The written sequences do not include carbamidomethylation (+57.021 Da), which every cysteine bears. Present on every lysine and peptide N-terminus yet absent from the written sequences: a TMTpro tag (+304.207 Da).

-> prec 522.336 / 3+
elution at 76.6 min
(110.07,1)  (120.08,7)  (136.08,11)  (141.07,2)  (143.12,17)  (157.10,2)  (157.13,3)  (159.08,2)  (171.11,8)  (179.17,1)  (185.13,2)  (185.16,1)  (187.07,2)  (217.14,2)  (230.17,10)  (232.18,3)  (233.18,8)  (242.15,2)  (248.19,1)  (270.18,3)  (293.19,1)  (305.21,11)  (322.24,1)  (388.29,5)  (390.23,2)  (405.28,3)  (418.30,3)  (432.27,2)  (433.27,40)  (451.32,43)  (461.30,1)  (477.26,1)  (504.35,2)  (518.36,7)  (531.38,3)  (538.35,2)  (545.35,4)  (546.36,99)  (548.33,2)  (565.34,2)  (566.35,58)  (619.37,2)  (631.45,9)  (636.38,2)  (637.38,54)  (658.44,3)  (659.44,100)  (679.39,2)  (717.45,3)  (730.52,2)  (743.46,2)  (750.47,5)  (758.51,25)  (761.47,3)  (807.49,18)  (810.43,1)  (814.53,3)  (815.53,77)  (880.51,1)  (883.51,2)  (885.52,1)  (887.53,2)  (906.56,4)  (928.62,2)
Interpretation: QLLVGLADK
Confidence: 0.99
PTMs: only the fixed ones; Elemental formula: C59[13C]14H127N13[15N]4O19; Monoisotopic mass: 1563.9845 Da; Bonds covered: 8 of 8; Protein match: Sorting nexin-30 (Snx30, A0A0G2JUF2); Location: 403-411; Protein's organism: Rattus norvegicus; Neutral mass: 1563.986 Da; Residues whose order the peaks leave open: none
Ions assigned:
- 659.44: b3
- 546.36: b2
- 815.53: b5
- 566.35: y2
- 637.38: y3
- 451.32: y1
- 433.27: b1
- 758.51: b4
- 807.49: y5
- 143.12: int GL-CO
- 305.21: tag ion
- 631.45: a3
- 171.11: int GL
- 518.36: a2
- 750.47: y4
- 906.56: y6
- 405.28: a1
- 270.18: int LVG
- 157.13: int LA-CO
- 730.52: a4
- 157.10: int VG
- 187.07: int AD
- 619.37: y3-H2O
- 242.15: int GLA
- 185.13: int LA
- 928.62: b6
- 548.33: y2-H2O
- 159.08: int AD-CO

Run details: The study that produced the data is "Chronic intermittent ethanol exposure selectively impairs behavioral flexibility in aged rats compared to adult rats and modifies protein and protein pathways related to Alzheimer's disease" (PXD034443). organism=Rattus norvegicus. The sample: material: hippocampus; time: aged (70 weeks old at start); tmt mix: ethanol gavage and water gavage rats; fraction: 16. For digestion, trypsin was used. MS/MS acquired on Q Exactive HF.